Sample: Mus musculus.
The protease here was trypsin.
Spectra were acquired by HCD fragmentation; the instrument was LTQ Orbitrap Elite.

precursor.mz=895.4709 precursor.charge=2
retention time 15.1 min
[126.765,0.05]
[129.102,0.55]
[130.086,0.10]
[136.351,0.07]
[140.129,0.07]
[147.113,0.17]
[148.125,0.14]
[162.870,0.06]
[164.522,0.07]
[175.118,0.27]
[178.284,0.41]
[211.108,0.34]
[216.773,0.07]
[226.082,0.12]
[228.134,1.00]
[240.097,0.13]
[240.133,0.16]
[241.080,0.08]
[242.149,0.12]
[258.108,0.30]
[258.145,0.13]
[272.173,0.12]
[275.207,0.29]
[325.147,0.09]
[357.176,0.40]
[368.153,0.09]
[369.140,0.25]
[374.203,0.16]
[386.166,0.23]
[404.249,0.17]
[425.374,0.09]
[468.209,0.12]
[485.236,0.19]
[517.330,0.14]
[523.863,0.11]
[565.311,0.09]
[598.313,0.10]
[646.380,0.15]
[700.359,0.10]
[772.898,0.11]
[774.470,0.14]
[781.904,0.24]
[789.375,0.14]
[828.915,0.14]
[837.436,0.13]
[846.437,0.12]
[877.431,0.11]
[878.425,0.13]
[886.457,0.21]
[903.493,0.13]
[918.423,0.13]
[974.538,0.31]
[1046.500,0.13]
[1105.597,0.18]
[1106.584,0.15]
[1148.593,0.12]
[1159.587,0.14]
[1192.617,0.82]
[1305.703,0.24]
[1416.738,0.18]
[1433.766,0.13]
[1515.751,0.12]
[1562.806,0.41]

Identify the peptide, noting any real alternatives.
VQEQLSMAEKELEKK, firm, 99%

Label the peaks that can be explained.
147.113 (y(1) +K), 275.207 (y(2) +K), 404.249 (y(3) +E), 517.330 (y(4) +L), 646.380 (y(5) +E), 774.470 (y(6) +K), 974.538 (y(8) +AE), 1105.597 (y(9) +M), 1192.617 (y(10) +S), 1305.703 (y(11) +L), 1433.766 (y(12) +Q), 1562.806 (y(13) +E), 781.904 (y(13) 2+), 228.134 (b(2) +VQ), 357.176 (b(3) +E), 485.236 (b(4) +Q), 598.313 (b(5) +L), 1515.751 (b(13)), 129.102 (y(1)-H2O), 130.086 (y(1)-NH3), 1416.738 (y(12)-NH3), 772.898 (y(13)-H2O 2+), 211.108 (b(2)-NH3), 468.209 (b(4)-NH3), 886.457 (precursor-H2O 2+), 240.097 (internal-QE-H2O), 240.133 (internal-EK-H2O), 242.149 (internal-QL), 258.108 (internal-QE), 258.145 (internal-EK), 368.153 (internal-QEQ-H2O), 386.166 (internal-QEQ)

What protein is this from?
Leucine zipper transcription factor-like protein 1 (Lztfl1, Q9JHQ5), residues 250 to 264.

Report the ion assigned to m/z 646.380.
At m/z 646.380: y(5), corresponding to the last 5 residues (ELEKK), charge 1+.

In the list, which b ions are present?
b2, b3, b4, b5 and b13.

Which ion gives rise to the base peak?
The signal at m/z 228.134 corresponds to b(2), namely the first 2 residues (VQ), charge 1+.